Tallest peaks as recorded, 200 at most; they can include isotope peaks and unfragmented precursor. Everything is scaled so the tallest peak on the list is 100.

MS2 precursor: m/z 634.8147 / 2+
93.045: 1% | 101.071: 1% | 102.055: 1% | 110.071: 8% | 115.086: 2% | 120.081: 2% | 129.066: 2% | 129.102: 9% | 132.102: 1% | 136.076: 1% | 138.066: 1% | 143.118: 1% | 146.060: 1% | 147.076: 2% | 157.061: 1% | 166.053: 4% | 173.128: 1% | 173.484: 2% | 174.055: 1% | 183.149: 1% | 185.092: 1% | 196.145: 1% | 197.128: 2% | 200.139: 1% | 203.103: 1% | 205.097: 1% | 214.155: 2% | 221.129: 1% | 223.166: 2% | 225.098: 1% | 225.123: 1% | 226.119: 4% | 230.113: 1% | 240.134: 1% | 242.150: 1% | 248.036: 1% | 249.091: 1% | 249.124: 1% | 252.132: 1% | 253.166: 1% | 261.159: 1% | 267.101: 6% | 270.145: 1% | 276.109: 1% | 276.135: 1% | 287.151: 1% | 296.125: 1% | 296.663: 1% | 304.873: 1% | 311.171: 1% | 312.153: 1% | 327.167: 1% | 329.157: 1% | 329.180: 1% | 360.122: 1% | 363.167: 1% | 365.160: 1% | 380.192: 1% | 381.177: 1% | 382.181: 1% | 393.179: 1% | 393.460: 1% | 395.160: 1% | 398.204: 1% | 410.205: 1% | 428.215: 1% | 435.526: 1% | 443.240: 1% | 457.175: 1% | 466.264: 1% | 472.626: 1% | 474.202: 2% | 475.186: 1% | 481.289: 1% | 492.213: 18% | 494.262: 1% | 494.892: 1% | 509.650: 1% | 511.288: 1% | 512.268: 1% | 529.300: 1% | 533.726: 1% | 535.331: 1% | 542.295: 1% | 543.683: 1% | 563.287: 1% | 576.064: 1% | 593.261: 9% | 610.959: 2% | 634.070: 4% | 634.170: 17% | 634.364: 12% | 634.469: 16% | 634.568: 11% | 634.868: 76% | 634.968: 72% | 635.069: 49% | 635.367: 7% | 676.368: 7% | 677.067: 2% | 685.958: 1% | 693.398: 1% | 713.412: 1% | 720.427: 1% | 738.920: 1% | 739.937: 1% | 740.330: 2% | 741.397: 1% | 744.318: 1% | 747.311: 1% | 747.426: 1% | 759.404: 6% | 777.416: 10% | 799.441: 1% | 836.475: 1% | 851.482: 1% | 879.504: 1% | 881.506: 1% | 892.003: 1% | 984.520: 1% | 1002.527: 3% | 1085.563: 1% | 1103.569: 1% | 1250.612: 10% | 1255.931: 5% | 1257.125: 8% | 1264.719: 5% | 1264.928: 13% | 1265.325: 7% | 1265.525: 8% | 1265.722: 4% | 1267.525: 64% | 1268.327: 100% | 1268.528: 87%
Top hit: QLSSLFTPQTM(+15.99)
Confidence in the match: 0.99
Modifications: oxidation on M11
Error: +2.4 ppm
Intensity explained: 12%
Taxon: Homo sapiens
Residues whose order the peaks leave open: Q1-L2, S4-L5
Peak assignments:
a1+	101.071
y1-CH4SO+	102.055
Imm-F	120.081
y1+	166.053
y2-CH4SO+	203.103
a2+	214.155
b2-NH3+	225.123
b2+	242.150
y2-H2O+	249.091
y2+	267.101
b3-H2O+	311.171
b3-NH3+	312.153
b3+	329.180
y3+	395.160
b4-H2O+	398.204
y4-CH4SO+	428.215
y4-H2O+	474.202
y4-NH3+	475.186
y4+	492.213
b5-H2O+	511.288
b5-NH3+	512.268
b5+	529.300
y5+	593.261
b6+	676.368
y6+	740.330
b7-H2O+	759.404
b7+	777.416
b9-H2O+	984.520
b9+	1002.527
b10-H2O+	1085.563
b10+	1103.569

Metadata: The sample under study is from Homo sapiens. Conditions of this sample: run type: fraction series; strain: SK-N-MC expressing HLA-A*02:01; material: cells; health: Ewing sarcoma; treatment: untreated; extract: HLA class I peptides (bb7.2 immunoprecipitation); fraction: 7. The peptides were measured without protease digestion. The experiment used Orbitrap Fusion as its mass spectrometer.